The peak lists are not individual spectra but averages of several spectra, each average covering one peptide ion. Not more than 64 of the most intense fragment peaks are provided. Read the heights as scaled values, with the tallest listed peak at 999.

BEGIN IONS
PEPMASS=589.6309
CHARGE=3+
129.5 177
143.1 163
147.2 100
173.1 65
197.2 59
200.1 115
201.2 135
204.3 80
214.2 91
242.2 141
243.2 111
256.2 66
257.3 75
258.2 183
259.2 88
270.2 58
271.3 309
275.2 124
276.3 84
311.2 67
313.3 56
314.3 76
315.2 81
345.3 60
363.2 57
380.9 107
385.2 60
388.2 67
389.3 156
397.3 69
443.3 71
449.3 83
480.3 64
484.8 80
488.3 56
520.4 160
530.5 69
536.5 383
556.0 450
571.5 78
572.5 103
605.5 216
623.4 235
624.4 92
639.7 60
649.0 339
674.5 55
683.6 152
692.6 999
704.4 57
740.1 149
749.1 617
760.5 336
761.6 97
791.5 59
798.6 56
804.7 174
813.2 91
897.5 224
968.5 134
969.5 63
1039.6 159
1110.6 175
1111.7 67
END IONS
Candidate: AAQLSSVAAAHHGSSSTGK (high)
PTMs: none
Assigned peaks: 143.1 b2, 147.2 y1, 204.3 y2, 271.3 b3, 380.9 y8^2, 449.3 y9^2, 484.8 y10^2, 520.4 y11^2, 556.0 y12^2, 605.5 y13^2 or y7-18, 623.4 y7, 624.4 y7+i, 649.0 y14^2, 683.6 y15-18^2, 692.6 y15^2, 740.1 y16-18^2, 749.1 y16^2, 760.5 y8, 761.6 y8+i, 813.2 y17^2, 897.5 y9, 968.5 y10, 969.5 y10+i, 1039.6 y11, 1110.6 y12, 1111.7 y12+i

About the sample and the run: Source species: Zea mays. Precursors were fragmented using HCD. Low-resolution MS/MS; allow 0.5 m/z on fragment masses.